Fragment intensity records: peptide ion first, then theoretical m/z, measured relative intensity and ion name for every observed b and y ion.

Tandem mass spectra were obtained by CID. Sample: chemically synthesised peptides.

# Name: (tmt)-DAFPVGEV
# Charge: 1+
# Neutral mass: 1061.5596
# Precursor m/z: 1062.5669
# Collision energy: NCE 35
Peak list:
peak 345.197 200 = b1
peak 416.234 290 = b2
peak 500.271 100 = y5
peak 563.303 999 = b3
peak 647.340 60 = y6
peak 660.355 150 = b4
peak 718.377 10 = y7
peak 759.424 400 = b5
peak 816.445 170 = b6
peak 945.488 629 = b7

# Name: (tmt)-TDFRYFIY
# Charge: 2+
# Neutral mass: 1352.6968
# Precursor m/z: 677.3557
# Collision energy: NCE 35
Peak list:
peak 295.165 20 = y2
peak 331.218 40 = b1
peak 375.211 60 = b4^2+
peak 446.245 919 = b2
peak 456.742 60 = b5^2+
peak 530.277 430 = b6^2+
peak 586.819 529 = b7^2+
peak 593.313 30 = b3
peak 605.297 10 = y4
peak 749.414 20 = b4
peak 761.398 10 = y5
peak 908.466 999 = y6
peak 1023.493 40 = y7
peak 1059.546 40 = b6
peak 1172.630 20 = b7

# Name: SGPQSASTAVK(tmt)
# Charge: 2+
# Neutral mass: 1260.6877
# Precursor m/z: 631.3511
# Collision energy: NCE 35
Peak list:
peak 370.172 40 = b4
peak 376.276 999 = y1
peak 403.253 20 = y6^2+
peak 457.204 90 = b5
peak 475.344 929 = y2
peak 510.798 210 = y8^2+
peak 528.241 190 = b6
peak 546.381 410 = y3
peak 559.324 430 = y9^2+
peak 615.273 230 = b7
peak 647.429 270 = y4
peak 716.321 120 = b8
peak 734.461 669 = y5
peak 787.358 340 = b9
peak 805.498 250 = y6
peak 886.427 480 = b10
peak 892.530 170 = y7
peak 1020.589 20 = y8

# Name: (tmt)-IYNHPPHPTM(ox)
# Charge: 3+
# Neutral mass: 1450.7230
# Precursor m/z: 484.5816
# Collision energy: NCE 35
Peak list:
peak 166.053 180 = y1
peak 267.101 40 = y2
peak 343.254 20 = b1
peak 348.163 280 = y6^2+
peak 364.154 340 = y3
peak 379.213 310 = b4^2+
peak 416.692 30 = y7^2+
peak 427.740 80 = b5^2+
peak 476.266 260 = b6^2+
peak 501.213 10 = y4
peak 506.318 20 = b2
peak 544.796 999 = b7^2+
peak 555.245 10 = y9^2+
peak 593.322 120 = b8^2+
peak 598.265 30 = y5
peak 620.361 300 = b3
peak 643.846 380 = b9^2+
peak 695.318 250 = y6
peak 757.419 260 = b4

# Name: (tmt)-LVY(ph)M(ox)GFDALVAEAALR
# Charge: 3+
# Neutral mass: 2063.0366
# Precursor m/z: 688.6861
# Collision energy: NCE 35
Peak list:
peak 215.642 54 = y4^2+
peak 288.203 268 = y2
peak 315.682 71 = y6^2+
peak 343.254 125 = b1
peak 359.240 250 = y3
peak 421.758 54 = y8^2+
peak 430.277 232 = y4
peak 442.323 125 = b2
peak 457.277 54 = y9^2+
peak 514.790 125 = y10^2+
peak 559.320 553 = y5
peak 588.325 268 = y11^2+
peak 616.835 161 = y12^2+
peak 630.357 999 = y6
peak 729.425 589 = y7
peak 811.868 54 = y14^2+
peak 832.388 89 = b4
peak 842.509 178 = y8
peak 861.402 71 = y15^2+
peak 889.409 820 = b5
peak 913.547 89 = y9
peak 1028.573 54 = y10
peak 1036.478 54 = b6
peak 1151.505 54 = b7
peak 1222.542 89 = b8
peak 1335.626 36 = b9
peak 1434.694 18 = b10